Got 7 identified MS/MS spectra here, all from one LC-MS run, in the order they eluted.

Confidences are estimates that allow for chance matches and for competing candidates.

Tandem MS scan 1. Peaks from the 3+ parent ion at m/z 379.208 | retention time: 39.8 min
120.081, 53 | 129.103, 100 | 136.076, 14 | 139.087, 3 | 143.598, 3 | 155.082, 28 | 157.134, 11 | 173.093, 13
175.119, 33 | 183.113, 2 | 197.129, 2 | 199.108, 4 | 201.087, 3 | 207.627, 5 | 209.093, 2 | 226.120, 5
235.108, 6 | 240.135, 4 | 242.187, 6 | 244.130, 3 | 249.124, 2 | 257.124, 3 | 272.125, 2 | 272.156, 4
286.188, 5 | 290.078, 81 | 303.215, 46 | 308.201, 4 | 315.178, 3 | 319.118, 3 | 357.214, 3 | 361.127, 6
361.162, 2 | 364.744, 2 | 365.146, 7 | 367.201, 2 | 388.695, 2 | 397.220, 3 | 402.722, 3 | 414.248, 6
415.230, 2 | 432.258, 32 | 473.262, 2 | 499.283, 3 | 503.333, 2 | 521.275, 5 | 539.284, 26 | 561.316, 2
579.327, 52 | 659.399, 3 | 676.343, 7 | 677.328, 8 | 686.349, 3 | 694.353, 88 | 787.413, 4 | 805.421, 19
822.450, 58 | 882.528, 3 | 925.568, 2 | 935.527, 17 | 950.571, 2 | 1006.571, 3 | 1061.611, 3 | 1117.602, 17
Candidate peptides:
#1 EALKDFEKR [99%]
Calculated mass: 1134.6033 Da; Bonds covered: 8 of 8; Protein's organism: Homo sapiens; Residues whose order the peaks leave open: none
Assignments: 694.353 y5, 822.450 y6, 120.081 imm F, 579.327 y4, 303.215 y2, 175.119 y1, 432.258 y3, 539.284 b5-H2O, 805.421 y6-NH3, 935.527 y7, 173.093 a2, 677.328 y5-NH3, 676.343 y5-H2O, 414.248 y3-H2O, 242.187 int LK, 286.188 y2-NH3, 207.627 y3-H2O 2+, 244.130 int KD, 402.722 y6-H2O 2+, 686.349 b6-H2O, 201.087 b2, 1006.571 y8, 143.598 y2-NH3 2+, 357.214 int LKD, 561.316 y4-H2O, 415.230 y3-NH3

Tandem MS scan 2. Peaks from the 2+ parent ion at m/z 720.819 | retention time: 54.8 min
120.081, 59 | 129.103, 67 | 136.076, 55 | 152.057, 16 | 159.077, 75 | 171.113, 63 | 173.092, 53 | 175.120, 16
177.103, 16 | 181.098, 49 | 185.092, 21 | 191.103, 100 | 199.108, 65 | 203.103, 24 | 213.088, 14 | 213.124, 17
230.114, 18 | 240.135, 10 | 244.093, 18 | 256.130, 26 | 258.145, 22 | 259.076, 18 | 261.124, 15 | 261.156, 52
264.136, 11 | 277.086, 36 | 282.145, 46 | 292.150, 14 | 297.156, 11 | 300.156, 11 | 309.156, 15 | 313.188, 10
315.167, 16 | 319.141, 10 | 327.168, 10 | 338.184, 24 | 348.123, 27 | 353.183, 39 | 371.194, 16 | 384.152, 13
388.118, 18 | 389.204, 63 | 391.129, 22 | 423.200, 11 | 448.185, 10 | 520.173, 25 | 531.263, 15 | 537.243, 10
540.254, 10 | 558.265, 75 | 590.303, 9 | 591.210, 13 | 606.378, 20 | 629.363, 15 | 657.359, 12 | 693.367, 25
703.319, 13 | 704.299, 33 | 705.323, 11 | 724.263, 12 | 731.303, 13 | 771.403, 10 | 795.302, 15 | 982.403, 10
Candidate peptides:
#1 SAVGFNEM[Oxidation]EAPTTA [99%]
Calculated mass: 1439.6239 Da; Bonds covered: 7 of 13; Protein's organism: Homo sapiens; Residues whose order the peaks leave open: S1-A2, F5-E7, M8-A10, T13-A14
Assignments: 191.103 y2, 159.077 b2, 558.265 b6-H2O, 389.204 y4, 120.081 imm F, 173.092 y2-H2O, 282.145 int PTT-H2O, 348.123 int M[Oxidation]EA, 520.173 int NEM[Oxidation]E, 391.129 int NEM[Oxidation], 258.145 b3, 315.167 b4, 371.194 y4-H2O, 292.150 y3, 300.156 int PTT, 297.156 b4-H2O, 705.323 b7, 319.141 int GFN, 240.135 b3-H2O, 448.185 int GFNE

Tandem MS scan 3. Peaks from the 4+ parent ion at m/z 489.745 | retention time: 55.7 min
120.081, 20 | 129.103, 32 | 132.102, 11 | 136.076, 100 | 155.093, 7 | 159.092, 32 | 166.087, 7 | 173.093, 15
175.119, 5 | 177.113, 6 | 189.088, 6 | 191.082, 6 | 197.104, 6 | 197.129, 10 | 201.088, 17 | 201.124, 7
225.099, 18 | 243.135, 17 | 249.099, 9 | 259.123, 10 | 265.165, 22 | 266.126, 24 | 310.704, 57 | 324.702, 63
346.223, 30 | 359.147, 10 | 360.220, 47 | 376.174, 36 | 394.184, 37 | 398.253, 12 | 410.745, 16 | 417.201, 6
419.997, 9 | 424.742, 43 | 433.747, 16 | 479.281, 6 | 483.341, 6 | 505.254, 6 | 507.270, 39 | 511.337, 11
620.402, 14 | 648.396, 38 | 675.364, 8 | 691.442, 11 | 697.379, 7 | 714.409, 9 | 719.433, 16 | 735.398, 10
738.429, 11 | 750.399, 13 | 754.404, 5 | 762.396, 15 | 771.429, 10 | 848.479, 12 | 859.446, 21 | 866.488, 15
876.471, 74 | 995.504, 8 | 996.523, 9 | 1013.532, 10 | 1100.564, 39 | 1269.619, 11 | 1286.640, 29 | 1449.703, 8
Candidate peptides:
#1 HQQLYWSHPRKFGQGS [90%]
Calculated mass: 1954.9551 Da; Bonds covered: 7 of 15; Protein's organism: Homo sapiens; Residues whose order the peaks leave open: H1-Q2, P9-S16
Assignments: 136.076 imm Y, 876.471 y8, 507.270 b4, 1100.564 y10, 394.184 b3, 376.174 b3-H2O, 159.092 imm W, 1286.640 y11, 266.126 b2, 859.446 y8-NH3, 120.081 imm F, 225.099 int SH, 762.396 y7-NH3, 1269.619 y11-NH3, 1013.532 y9, 249.099 b2-NH3, 714.409 int PRKFGQ, 1449.703 y12, 197.104 int SH-CO

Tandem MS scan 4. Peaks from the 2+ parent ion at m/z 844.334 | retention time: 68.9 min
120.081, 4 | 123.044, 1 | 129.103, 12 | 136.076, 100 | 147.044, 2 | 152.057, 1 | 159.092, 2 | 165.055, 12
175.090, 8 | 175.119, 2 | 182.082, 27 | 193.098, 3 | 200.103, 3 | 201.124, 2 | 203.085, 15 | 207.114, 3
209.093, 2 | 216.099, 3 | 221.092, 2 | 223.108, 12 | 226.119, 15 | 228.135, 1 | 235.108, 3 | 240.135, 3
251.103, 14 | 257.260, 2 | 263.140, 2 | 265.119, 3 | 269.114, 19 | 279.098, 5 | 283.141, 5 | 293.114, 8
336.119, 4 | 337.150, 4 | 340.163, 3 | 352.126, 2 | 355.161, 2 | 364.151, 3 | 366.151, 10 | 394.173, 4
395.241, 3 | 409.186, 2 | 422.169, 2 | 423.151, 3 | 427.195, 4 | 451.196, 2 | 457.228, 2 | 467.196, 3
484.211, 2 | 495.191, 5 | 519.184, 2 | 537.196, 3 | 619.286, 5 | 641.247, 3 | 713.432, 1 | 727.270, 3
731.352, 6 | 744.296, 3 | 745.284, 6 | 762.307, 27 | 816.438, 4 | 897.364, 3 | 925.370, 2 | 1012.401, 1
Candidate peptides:
#1 MAYEPQGGSGYDYSY [85%]
#2 another sequence or form [15%]
Calculated mass: 1686.6508 Da; Bonds covered: 5 of 14; Protein's organism: Homo sapiens; Residues whose order the peaks leave open: M1-A2, P5-Y13
Assignments: 136.076 imm Y, 182.082 y1, 269.114 y2, 226.119 int PQ, 203.085 b2, 251.103 y2-H2O, 366.151 b3, 293.114 int YE, 175.090 a2, 279.098 int YD, 495.191 b4, 283.141 int PQG, 337.150 int EPQ-H2O, 427.195 int PQGGS, 336.119 int GYD, 423.151 int SGYD, 467.196 a4, 207.114 int AY-CO, 193.098 int GY-CO, 235.108 int AY, 265.119 int YE-CO, 340.163 int PQGG, 364.151 int AYE, 221.092 int GY, 355.161 int EPQ

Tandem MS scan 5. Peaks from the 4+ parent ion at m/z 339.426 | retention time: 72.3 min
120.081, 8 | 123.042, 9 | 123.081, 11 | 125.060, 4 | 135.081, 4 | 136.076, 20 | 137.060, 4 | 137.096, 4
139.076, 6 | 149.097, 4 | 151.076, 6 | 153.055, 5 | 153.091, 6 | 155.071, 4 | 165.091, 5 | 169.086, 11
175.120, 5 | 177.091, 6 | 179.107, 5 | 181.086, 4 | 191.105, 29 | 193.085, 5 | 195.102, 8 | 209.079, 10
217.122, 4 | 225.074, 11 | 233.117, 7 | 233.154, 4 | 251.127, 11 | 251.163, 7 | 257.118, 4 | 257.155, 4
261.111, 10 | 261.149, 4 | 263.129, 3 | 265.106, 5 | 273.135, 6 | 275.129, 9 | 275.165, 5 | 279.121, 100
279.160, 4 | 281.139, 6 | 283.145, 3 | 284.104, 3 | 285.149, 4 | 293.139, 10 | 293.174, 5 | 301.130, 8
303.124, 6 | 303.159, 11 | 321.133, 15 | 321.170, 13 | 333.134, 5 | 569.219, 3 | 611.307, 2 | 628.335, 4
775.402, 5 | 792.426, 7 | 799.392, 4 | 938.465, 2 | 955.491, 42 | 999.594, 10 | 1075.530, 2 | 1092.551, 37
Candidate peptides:
#1 VYHYFQWRR [99%]
Calculated mass: 1353.6731 Da; Bonds covered: 4 of 8; Protein's organism: Homo sapiens; Residues whose order the peaks leave open: V1-Y2, F5-R8
Assignments: 955.491 y6, 1092.551 y7, 136.076 imm Y, 120.081 imm F, 792.426 y5, 175.120 y1, 775.402 y5-NH3, 628.335 y4-NH3, 1075.530 y7-NH3, 938.465 y6-NH3

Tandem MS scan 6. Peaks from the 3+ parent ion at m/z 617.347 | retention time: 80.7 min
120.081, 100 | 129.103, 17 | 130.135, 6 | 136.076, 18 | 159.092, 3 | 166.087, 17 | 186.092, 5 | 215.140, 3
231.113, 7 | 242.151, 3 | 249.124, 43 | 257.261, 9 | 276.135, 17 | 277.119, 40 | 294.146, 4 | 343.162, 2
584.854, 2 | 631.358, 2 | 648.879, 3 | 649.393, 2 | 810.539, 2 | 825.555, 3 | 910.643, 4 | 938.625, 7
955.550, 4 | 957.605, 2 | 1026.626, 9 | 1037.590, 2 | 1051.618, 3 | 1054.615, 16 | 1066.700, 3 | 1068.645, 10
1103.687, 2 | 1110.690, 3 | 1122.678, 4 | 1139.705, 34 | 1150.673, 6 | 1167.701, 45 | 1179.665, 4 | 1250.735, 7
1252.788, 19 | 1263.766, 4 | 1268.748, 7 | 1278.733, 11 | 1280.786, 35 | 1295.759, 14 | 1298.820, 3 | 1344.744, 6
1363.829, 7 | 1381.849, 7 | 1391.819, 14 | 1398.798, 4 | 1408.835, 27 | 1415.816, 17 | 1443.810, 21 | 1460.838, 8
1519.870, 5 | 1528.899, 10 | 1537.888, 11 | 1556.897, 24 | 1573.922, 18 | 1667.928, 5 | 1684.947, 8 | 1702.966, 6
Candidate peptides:
#1 FELGGDKKRKGQVIQF [98%]
Calculated mass: 1849.0210 Da; Bonds covered: 7 of 15; Residues whose order the peaks leave open: G4-Q12
Assignments: 120.081 imm F, 249.124 a2, 277.119 b2, 1556.897 b14, 1443.810 b13, 1573.922 y14, 166.087 y1, 276.135 y2-H2O, 1415.816 a13, 1528.899 a14, 1684.947 b15, 1460.838 y13, 1344.744 b12, 1702.966 y15, 1667.928 b15-NH3, 294.146 y2, 343.162 int LGGD

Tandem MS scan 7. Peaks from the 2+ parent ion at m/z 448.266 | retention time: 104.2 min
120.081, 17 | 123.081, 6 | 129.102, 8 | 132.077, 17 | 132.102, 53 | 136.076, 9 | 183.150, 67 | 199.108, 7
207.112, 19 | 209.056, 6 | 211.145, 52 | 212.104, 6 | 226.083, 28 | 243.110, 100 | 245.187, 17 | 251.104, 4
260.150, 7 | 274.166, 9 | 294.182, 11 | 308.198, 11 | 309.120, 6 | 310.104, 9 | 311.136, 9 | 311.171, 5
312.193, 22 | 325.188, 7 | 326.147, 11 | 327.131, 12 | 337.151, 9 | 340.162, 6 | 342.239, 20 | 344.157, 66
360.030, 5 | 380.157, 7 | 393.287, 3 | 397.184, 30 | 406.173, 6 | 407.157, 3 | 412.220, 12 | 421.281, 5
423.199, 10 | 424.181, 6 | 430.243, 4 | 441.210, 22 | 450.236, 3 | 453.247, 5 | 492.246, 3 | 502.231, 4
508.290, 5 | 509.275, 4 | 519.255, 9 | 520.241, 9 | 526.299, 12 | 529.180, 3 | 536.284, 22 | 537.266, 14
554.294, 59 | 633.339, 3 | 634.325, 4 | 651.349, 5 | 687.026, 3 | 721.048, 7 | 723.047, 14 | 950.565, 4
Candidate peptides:
#1 NQTPLPLI [95%]
Calculated mass: 894.5175 Da; Bonds covered: 6 of 7; Residues whose order the peaks leave open: N1-Q2
Assignments: 243.110 b2, 183.150 int PL-CO, 344.157 b3, 554.294 b5, 132.102 y1, 211.145 int PL, 226.083 b2-NH3, 312.193 int TPL, 441.210 b4, 536.284 b5-H2O, 342.239 y3, 245.187 y2, 537.266 b5-NH3, 526.299 a5, 327.131 b3-NH3, 308.198 int PLP, 326.147 b3-H2O, 294.182 int TPL-H2O, 423.199 b4-H2O, 199.108 int TP, 424.181 b4-NH3, 421.281 int PLPL, 651.349 b6, 634.325 b6-NH3, 633.339 b6-H2O

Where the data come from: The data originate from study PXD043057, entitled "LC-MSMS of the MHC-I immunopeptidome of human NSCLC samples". Sample species: Homo sapiens. The sample: material: lung tumor tissue; clinical group: non-small cell lung carcinoma; extract: MHC class I immunoprecipitation (W6/32), eluted peptides. Prep note: protease digestion skipped. Mass spectrometer: orbitrap.